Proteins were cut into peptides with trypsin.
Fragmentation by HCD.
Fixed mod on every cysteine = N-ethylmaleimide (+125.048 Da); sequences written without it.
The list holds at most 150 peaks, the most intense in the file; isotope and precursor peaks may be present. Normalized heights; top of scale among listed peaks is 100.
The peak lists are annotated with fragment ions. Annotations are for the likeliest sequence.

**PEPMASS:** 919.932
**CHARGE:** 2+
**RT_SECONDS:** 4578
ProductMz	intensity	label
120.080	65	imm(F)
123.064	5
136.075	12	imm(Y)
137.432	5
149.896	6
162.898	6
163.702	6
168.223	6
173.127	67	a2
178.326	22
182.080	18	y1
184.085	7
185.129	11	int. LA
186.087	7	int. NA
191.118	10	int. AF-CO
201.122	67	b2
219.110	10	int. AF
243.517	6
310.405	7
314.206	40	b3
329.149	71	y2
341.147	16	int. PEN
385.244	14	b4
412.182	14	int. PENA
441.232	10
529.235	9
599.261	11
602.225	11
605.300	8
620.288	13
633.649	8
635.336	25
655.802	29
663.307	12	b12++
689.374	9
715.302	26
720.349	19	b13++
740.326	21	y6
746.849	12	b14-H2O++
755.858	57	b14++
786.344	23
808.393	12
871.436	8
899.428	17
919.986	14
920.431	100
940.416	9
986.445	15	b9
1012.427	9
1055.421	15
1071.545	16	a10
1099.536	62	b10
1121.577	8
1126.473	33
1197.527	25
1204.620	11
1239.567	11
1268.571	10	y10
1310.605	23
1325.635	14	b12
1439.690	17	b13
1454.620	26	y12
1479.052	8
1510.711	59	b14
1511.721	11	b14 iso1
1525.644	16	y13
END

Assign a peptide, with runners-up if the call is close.
SILAGEYDHLPENAFY, 99%

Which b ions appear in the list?
b2, b3, b4, b9, b10, b12, b13 and b14.